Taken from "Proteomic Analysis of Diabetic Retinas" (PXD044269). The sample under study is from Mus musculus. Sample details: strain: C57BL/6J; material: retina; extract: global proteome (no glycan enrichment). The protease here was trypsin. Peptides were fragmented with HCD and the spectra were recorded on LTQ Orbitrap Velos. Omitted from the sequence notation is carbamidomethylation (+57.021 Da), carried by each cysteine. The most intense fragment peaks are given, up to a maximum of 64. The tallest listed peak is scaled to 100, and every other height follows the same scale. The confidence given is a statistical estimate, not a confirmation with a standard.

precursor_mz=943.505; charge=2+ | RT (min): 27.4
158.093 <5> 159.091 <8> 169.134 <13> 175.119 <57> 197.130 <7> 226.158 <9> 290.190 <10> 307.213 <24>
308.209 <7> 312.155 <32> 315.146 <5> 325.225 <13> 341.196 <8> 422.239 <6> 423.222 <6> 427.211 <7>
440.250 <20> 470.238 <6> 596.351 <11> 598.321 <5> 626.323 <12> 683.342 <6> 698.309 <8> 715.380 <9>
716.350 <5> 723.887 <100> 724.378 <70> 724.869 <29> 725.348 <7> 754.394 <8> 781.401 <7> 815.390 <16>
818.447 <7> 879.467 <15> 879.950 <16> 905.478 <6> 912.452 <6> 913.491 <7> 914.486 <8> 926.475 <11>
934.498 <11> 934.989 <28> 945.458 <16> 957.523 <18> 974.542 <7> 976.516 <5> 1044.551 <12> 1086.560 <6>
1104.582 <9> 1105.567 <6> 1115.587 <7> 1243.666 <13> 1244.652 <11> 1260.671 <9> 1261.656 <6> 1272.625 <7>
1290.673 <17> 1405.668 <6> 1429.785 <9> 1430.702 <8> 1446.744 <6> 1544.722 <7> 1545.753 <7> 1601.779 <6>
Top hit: KPVDWGAASPAIQSFRR (99%)
Modifications: none | Calculated monoisotopic mass: 1884.9959 Da | Backbone bonds with an ion: 9 of 16 | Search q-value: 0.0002 | Protein: Gamma-crystallin S (Crygs, O35486) | Protein's organism: Mus musculus | Neutral mass: 1884.995 Da | Order not fixed by the main ion series: A8-S9, P10-R16
Interpreted peaks:
  175.119 y(1)
  974.542 y(8)
  1260.671 y(12)
  1446.744 y(13)
  723.887 y(13)(2+)
  781.401 y(14)(2+)
  879.467 y(16)(2+)
  226.158 b(2)
  325.225 b(3)
  440.250 b(4)
  626.323 b(5)
  683.342 b(6)
  754.394 b(7)
  912.452 b(9)
  158.093 y(1)-NH3
  957.523 y(8)-NH3
  1044.551 y(9)-NH3
  1115.587 y(10)-NH3
  1243.666 y(12)-NH3
  715.380 y(13)-NH3(2+)
  307.213 b(3)-H2O
  422.239 b(4)-H2O
  423.222 b(4)-NH3
  934.498 precursor-H2O(2+)
  934.989 precursor-NH3(2+)
  169.134 int. PV-CO
  197.130 int. PV
  312.155 int. PVD
  315.146 int. WGA
  159.091 imm(W)